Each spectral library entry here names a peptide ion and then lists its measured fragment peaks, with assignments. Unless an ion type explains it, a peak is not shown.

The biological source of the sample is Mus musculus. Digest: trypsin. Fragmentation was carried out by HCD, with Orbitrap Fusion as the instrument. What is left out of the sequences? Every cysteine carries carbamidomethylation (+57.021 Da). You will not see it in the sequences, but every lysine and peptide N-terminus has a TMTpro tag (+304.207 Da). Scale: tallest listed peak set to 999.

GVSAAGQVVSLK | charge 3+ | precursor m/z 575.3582
101.0710	71	Q immonium
186.0874	257	internal-GQ
257.1248	136	internal-AGQ
305.2152	97	whole tag
362.2374	74	b1
451.3215	929	y1
461.3058	204	b2
530.3275	179	b3-H2O
548.3379	265	b3
564.4060	351	y2
591.3802	75	a4
601.3651	96	b4-H2O
619.3754	999	b4
651.4379	809	y3
690.4125	570	b5
747.4341	322	b6
750.5063	438	y4
847.4971	105	a7
849.5751	65	y5
875.4927	730	b7
974.5616	80	b8
Chance of being right: 99%

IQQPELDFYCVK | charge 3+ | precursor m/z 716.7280
120.0808	281	F immonium
136.0757	203	Y immonium
199.1076	86	internal-PE-CO
227.1026	303	internal-PE
305.2152	111	whole tag
340.1874	79	internal-PEL
390.3049	108	a1
418.2995	317	b1
451.3211	750	y1
455.2141	373	internal-PELD
546.3587	355	b2
550.3895	387	y2
646.4214	105	a3
674.4169	999	b3
710.4205	389	y3
873.4839	180	y4
900.5129	200	b5
1013.5914	50	b6
1128.6241	274	b7
1135.5792	57	y6
1275.7031	231	b8
Chance of being right: 99%

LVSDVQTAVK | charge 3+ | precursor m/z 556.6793
101.0709	67	Q immonium
187.1074	26	internal-VS
203.0662	24	internal-SD
212.1030	120	internal-QT-H2O
230.1134	23	internal-QT
305.2154	49	whole tag
390.3045	23	a1
418.3002	212	b1
451.3215	458	y1
517.3686	174	b2
524.3061	22	y7-NH3++
550.3906	356	y2
586.3909	37	b3-H2O
604.4013	61	b3
621.4274	156	y3
701.4160	37	b4-H2O
719.4282	999	b4
722.4763	111	y4
790.5026	44	a5
818.4965	313	b5
946.5547	51	b6
Chance of being right: 99%